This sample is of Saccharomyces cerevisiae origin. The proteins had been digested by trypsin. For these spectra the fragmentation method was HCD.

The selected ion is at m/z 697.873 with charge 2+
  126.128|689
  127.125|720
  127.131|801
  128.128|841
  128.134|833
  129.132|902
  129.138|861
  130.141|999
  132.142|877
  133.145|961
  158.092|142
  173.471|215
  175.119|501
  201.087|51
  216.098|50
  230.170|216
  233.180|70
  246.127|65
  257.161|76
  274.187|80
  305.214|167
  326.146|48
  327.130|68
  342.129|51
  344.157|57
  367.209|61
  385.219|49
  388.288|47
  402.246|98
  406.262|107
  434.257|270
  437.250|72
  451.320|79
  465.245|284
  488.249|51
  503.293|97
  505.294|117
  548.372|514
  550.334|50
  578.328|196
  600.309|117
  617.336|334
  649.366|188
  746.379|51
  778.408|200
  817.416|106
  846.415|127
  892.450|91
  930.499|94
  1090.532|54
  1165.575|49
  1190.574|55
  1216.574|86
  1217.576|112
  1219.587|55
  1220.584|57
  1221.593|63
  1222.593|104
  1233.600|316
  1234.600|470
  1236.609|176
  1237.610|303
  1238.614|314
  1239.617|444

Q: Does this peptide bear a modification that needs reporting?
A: Yes, list an iTRAQ 8-plex tag on the N-terminus and carbamidomethylation on C1.

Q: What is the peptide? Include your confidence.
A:
- [+304.2054]-C[+57.0215]IAENTQVR - 99%

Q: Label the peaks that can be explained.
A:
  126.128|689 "none"
  127.125|720 "none"
  127.131|801 "none"
  128.128|841 "none"
  128.134|833 "none"
  129.132|902 "none"
  129.138|861 "none"
  130.141|999 "none"
  132.142|877 "none"
  133.145|961 "none"
  158.092|142 "y1-NH3"
  173.471|215 "none"
  175.119|501 "y1"
  201.087|51 "none"
  216.098|50 "none"
  230.170|216 "none"
  233.180|70 "none"
  246.127|65 "none"
  257.161|76 "y2-NH3"
  274.187|80 "y2"
  305.214|167 "cleaved tag"
  326.146|48 "none"
  327.130|68 "none"
  342.129|51 "none"
  344.157|57 "none"
  367.209|61 "none"
  385.219|49 "y3-NH3"
  388.288|47 "none"
  402.246|98 "y3"
  406.262|107 "none"
  434.257|270 "none"
  437.250|72 "a1"
  451.320|79 "none"
  465.245|284 "b1"
  488.249|51 "none"
  503.293|97 "y4"
  505.294|117 "none"
  548.372|514 "none"
  550.334|50 "a2"
  578.328|196 "b2"
  600.309|117 "y5-NH3"
  617.336|334 "y5"
  649.366|188 "b3"
  746.379|51 "y6"
  778.408|200 "b4"
  817.416|106 "y7"
  846.415|127 "none"
  892.450|91 "b5"
  930.499|94 "y8"
  1090.532|54 "none"
  1165.575|49 "none"
  1190.574|55 "none"
  1216.574|86 "none"
  1217.576|112 "none"
  1219.587|55 "none"
  1220.584|57 "none"
  1221.593|63 "none"
  1222.593|104 "none"
  1233.600|316 "none"
  1234.600|470 "none"
  1236.609|176 "none"
  1237.610|303 "none"
  1238.614|314 "none"
  1239.617|444 "none"

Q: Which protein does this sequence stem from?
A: Ran GTPase-activating protein 1 (RNA1, P11745), residues 65 to 73.